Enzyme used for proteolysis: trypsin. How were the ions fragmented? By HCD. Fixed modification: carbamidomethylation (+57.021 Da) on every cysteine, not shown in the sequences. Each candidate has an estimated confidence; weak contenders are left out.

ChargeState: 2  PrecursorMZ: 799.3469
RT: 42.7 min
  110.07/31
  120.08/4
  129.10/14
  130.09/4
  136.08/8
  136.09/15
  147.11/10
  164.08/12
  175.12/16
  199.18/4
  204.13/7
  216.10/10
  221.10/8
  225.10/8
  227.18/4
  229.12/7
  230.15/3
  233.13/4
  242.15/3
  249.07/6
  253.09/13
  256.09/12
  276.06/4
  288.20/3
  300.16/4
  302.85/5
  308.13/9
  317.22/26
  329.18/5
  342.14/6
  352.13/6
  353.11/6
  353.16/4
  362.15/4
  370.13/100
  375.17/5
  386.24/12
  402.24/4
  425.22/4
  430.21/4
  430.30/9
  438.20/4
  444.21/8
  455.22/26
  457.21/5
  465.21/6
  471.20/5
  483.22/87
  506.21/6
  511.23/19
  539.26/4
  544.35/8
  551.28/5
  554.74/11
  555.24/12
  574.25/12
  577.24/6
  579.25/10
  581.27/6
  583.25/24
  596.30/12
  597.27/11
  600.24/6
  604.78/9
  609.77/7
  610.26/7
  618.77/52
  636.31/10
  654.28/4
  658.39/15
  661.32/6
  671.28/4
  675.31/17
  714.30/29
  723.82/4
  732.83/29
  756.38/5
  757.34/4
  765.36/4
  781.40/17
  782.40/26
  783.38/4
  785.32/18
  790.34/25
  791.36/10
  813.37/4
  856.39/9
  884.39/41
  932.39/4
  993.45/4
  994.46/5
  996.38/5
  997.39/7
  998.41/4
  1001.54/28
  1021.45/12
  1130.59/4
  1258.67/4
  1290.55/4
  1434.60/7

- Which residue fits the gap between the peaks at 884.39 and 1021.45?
  It works out to 137.06, which fits histidine (H) (residue mass 137.06).

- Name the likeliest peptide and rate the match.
  [+26.0157]-HGSYENAVHSGALDD 0.85

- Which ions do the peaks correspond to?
  110.07 [immonium H], 136.08 [immonium Y], 136.09 [a1], 164.08 [b1], 216.10 [internal SGA], 221.10 [b2], 242.15 [internal GAL], 249.07 [y2], 300.16 [internal ALD], 308.13 [b3], 329.18 [internal SGAL], 353.16 [internal HSGA], 362.15 [y3], 471.20 [b4], 511.23 [b9²⁺], 554.74 [b10²⁺], 555.24 [y11-H2O²⁺], 574.25 [b11-H2O²⁺], 577.24 [y6], 583.25 [b11²⁺], 600.24 [b5], 609.77 [b12-H2O²⁺], 610.26 [b12-NH3²⁺], 618.77 [b12²⁺], 675.31 [b13²⁺], 714.30 [y7], 723.82 [b14-H2O²⁺], 732.83 [b14²⁺], 785.32 [b7], 790.34 [precursor-H2O²⁺], 813.37 [y8], 856.39 [a8], 884.39 [b8], 993.45 [a9], 1021.45 [b9], 1290.55 [y12], 1434.60 [y14]

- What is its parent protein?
  T-complex protein 1 subunit alpha (Tcp1, P11983), residues 542 to 556.

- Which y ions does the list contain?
  y2, y3, y6, y7, y8, y12 and y14.